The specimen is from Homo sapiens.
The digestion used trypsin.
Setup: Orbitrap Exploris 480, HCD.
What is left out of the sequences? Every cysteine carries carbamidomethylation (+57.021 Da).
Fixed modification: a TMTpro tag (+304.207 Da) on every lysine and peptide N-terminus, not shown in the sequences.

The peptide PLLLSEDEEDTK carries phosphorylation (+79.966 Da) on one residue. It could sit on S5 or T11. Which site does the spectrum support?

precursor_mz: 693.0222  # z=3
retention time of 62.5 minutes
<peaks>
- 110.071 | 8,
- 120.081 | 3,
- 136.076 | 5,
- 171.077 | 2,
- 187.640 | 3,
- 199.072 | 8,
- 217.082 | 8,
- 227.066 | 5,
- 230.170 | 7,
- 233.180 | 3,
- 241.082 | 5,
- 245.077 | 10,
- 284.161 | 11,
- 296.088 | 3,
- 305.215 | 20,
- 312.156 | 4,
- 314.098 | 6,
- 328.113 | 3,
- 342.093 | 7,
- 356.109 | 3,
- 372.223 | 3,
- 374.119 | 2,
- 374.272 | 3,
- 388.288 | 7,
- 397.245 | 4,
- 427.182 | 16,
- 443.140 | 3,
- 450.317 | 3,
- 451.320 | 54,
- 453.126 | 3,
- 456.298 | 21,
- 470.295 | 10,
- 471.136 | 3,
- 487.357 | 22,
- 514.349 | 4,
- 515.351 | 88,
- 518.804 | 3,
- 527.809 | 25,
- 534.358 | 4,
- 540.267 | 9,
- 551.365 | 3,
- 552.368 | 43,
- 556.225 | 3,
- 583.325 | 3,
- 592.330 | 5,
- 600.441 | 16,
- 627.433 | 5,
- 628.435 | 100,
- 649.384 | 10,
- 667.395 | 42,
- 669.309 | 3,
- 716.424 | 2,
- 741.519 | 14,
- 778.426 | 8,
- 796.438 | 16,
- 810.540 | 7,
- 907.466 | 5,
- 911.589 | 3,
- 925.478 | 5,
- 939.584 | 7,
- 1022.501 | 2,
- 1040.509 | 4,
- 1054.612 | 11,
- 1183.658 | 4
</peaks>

y2 at 552.368, y3 at 667.395 and y4 at 796.438 can be matched with the modification on S5, but not with it on T11. With the modification at S5, the peptide reads PLLLS(ph)EDEEDTK.

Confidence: confident
Peak labels: 199.072 is internal-DT-18 | 217.082 is internal-DT | 227.066 is internal-ED-18 | 245.077 is internal-ED | 305.215 is tag ion | 356.109 is internal-EDE-18 | 374.119 is internal-EDE | 374.272 is a1 | 451.320 is y1 | 487.357 is a2 | 515.351 is b2 | 534.358 is y2-18 | 552.368 is y2 | 600.441 is a3 | 628.435 is b3 | 649.384 is y3-18 | 667.395 is y3 | 741.519 is b4 | 778.426 is y4-18 | 796.438 is y4 | 810.540 is b5-98 | 907.466 is y5-18 | 925.478 is y5 | 939.584 is b6-98 | 1022.501 is y6-18 | 1040.509 is y6 | 1054.612 is b7-98 | 1183.658 is b8-98